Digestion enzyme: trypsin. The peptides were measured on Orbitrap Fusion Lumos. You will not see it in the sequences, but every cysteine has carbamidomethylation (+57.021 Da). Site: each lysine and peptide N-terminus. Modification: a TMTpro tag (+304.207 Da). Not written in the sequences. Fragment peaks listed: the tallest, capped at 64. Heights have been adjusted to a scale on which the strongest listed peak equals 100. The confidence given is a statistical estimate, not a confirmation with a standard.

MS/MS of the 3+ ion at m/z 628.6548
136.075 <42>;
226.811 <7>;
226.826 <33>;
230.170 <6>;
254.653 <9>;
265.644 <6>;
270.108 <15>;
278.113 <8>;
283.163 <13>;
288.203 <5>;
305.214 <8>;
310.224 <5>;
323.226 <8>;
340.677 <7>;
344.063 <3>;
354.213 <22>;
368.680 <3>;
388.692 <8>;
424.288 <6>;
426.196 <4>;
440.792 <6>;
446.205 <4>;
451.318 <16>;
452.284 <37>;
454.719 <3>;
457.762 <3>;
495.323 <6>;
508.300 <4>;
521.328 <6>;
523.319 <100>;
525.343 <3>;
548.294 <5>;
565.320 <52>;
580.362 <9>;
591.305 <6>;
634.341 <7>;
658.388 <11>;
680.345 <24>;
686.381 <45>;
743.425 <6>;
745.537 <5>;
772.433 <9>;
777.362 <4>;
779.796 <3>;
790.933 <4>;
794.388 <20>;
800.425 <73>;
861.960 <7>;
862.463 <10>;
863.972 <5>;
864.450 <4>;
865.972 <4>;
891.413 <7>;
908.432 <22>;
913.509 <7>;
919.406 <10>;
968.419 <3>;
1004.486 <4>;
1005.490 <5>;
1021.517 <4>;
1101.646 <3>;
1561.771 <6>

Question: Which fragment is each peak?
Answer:
| m/z | ion |
|---|---|
| 288.203 | y(2) +LR |
| 452.284 | b(1) +F |
| 523.319 | b(2) +A |
| 686.381 | b(3) +Y |
| 800.425 | b(4) +N |
| 913.509 | b(5) +I |
| 508.300 | y(4)-CH4SO |
| 565.320 | y(5)-CH4SO |
| 424.288 | a(1) |
| 495.323 | a(2) |
| 658.388 | a(3) |
| 772.433 | a(4) |
| 278.113 | int YN |
| 136.075 | imm(Y) |
| 305.214 | cleaved tag |

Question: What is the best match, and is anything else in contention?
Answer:
#1 FAYNINNNGHM(+15.99)LR, strong